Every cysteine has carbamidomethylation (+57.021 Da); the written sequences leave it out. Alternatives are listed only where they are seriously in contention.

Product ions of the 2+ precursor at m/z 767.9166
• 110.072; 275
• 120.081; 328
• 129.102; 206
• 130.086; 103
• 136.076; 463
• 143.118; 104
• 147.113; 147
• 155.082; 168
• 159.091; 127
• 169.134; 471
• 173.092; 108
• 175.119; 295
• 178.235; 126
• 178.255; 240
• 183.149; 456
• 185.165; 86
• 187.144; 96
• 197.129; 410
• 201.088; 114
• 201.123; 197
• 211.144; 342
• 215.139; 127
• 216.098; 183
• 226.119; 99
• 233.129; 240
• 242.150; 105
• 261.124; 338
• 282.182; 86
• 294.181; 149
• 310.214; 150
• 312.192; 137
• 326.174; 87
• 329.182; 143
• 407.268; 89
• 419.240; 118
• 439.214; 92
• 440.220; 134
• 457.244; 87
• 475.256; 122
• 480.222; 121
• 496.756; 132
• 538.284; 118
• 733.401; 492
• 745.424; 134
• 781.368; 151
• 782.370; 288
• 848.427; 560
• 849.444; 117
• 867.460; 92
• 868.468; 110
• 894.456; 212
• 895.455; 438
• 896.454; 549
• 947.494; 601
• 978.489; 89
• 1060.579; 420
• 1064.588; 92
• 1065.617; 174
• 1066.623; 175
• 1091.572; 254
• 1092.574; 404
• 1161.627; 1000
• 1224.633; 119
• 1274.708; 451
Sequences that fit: {"YPITLVN(deam)SINPFR": 0.50, "YPITLVN(deam)SLNPFR": 0.50}
These differ only by I and L, which have the same mass.
Measured neutral mass: 1533.819 Da
Matched peaks (first sequence):
* 120.08 = immonium F
* 136.08 = immonium Y
* 175.12 = y1
* 233.13 = a2
* 261.12 = b2
* 294.18 = internal-PIT-H2O
* 312.19 = internal-PIT
* 419.24 = y3
* 457.24 = b4-H2O
* 475.26 = b4
* 733.40 = y6
* 848.43 = y7
* 947.49 = y8
* 1060.58 = y9
* 1161.63 = y10
* 1274.71 = y11

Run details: Taxon: Moorella thermoacetica ATCC 39073. The sample: strain: ATCC 39073. Proteins were subjected to digestion with trypsin. How were the spectra acquired? On Orbitrap Fusion Lumos, using HCD.